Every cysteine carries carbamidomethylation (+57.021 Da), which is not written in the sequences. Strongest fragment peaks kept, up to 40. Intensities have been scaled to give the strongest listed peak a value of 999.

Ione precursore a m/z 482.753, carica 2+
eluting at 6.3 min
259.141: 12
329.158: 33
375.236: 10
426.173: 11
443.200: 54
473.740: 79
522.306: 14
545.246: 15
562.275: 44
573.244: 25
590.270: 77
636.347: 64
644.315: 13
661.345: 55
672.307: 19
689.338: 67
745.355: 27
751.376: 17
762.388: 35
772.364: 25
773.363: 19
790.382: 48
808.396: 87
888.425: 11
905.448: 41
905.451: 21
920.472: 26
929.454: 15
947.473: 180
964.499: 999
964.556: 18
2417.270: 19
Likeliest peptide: RGDNFVTR - confident, 99%
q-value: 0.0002
Observed mass: 963.491 Da
Ion assignments:
ion	m/z
y3	375.24
y4	522.31
y5	636.35
y6	751.38
y7	808.40
b3	329.16
b4	443.20
b5	590.27
b6	689.34
b7	790.38
y2-NH3	259.14
b4-NH3	426.17
b5-NH3	573.24
b6-NH3	672.31
b7-NH3	773.36
a5	562.28
a6	661.35
a7	762.39
precursor	964.50

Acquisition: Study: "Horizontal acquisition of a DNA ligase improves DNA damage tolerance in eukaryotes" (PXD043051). Source species: Adineta vaga. Sample details: material: whole animal soluble protein extract. Protease used: trypsin. MS instrument: timsTOF Pro.